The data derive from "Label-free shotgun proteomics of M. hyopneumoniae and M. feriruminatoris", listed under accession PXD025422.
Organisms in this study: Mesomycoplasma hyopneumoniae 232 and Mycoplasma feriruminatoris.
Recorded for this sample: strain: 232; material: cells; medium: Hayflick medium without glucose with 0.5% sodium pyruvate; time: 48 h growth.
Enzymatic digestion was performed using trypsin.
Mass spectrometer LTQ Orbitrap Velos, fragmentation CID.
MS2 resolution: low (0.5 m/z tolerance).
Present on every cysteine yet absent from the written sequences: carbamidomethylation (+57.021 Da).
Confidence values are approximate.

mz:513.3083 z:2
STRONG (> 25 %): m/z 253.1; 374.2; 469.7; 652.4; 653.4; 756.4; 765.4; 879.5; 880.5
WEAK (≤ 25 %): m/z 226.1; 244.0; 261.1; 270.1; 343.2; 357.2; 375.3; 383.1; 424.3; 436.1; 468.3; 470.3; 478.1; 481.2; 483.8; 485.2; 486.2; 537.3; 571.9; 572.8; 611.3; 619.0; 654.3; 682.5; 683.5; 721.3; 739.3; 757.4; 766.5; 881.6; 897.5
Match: LRPGIDLNK 99%
Chemical formula: C45H80N14O13
Calculated mass: 1024.6029 Da
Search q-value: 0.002
Organism: Mesomycoplasma hyopneumoniae
Stretches of unproven order: L1-R2, P3-G4
Assignments: y2-NH3+ 244.0, b2-NH3+ 253.1, y2+ 261.1, b2+ 270.1, y3-NH3+ 357.2, y3+ 374.2, y3+ iso1 375.3, b4+ 424.3, b5+ 537.3, b6+ 652.4, b6+ iso1 653.4, y7-NH3+ 739.3, y7+ 756.4, y7+ iso1 757.4, b7+ 765.4, b7+ iso1 766.5, b8+ 879.5